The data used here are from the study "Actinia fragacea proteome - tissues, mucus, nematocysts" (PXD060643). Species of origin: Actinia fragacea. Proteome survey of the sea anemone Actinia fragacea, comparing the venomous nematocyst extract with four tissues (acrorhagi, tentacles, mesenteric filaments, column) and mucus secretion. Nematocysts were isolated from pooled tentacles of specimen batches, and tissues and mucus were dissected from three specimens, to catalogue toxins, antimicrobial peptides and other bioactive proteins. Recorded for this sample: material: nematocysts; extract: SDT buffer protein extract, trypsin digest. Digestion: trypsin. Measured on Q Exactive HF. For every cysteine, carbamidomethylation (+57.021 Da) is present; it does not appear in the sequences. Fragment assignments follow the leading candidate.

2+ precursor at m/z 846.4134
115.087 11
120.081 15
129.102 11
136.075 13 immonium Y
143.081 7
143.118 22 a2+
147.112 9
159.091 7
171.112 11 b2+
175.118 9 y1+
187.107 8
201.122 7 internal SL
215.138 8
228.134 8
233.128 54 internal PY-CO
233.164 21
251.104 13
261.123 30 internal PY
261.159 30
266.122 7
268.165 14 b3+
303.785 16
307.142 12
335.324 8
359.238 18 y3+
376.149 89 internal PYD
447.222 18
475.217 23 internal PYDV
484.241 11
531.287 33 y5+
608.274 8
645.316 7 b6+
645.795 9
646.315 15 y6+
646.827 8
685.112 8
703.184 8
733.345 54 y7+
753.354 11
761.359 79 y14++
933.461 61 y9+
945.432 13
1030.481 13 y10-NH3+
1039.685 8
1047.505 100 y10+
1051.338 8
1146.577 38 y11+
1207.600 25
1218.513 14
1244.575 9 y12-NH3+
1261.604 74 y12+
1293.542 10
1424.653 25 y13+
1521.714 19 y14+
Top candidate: GLPYDVNSLSDGDLAR (almost certain, 99%)
PTMs: none | Monoisotopic mass: 1690.8162 Da | Error: -2.4 ppm | Matched intensity: 70% | Backbone bonds with an ion: 11 of 15 | Protein match: Lamina-associated polypeptide 2-like isoform X1 (LOC116301086, A0A6P8IGT1) | Protein positions: 89-104 | Neutral mass: 1690.812 Da